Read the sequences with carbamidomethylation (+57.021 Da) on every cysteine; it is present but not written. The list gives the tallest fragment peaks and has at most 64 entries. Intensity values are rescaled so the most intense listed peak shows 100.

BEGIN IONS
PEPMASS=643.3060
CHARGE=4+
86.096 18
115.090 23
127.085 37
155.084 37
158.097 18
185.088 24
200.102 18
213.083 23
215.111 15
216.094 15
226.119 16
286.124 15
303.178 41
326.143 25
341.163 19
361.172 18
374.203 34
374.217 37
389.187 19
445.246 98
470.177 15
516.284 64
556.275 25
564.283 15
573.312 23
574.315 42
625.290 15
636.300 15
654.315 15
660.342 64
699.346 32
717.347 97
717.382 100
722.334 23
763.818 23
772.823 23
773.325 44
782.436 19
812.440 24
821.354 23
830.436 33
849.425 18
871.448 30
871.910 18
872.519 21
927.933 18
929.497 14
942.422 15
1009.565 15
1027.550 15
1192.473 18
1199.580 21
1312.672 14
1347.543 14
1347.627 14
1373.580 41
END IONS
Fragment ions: y3 (303.178) | y4 (374.217) | y5 (445.246) | y6 (516.284) | y7 (573.312) | y8 (660.342) | y10 (830.436) | b2 (155.084) | b14 2+ (772.823) | b15 2+ (821.354) | y2-NH3 (215.111) | y7-NH3 (556.275) | y9-H2O (699.346) | y10-H2O (812.440) | y24-H2O 2+ (1199.580) | b14-H2O 2+ (763.818) | a2 (127.085) | internal-GAA (200.102) | imm. L/I (86.096)
Hits:
1. GPPDFSSDEEREPTPVLGSGAAAAGR (0.90)
Elemental formula: C108H168N32O41; Calculated mass: 2569.2045 Da; Error: -3.7 ppm; Cleavages seen: 10 of 25; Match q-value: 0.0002; Source protein: Lamina-associated polypeptide 2, isoform alpha (TMPO, P42166); Residues: 61-86; Neutral mass: 2569.195 Da; Residues the ladder does not order: G1-P2, P3-T14, L17-G18, A24-R26

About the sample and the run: Source species: Homo sapiens. Tryptic digest of 4 µg cell lysate injected directly onto a 2 m, 100 µm i.d. monolithic silica C18 capillary column; 8 h gradient at 500 nL/min; TripleTOF 5600; triplicate measurements. Experimental condition: strain: induced pluripotent stem cell line 606A1, passage 46; material: cell lysate. The enzyme used for digestion was trypsin. The instrument in this experiment was TripleTOF 5600.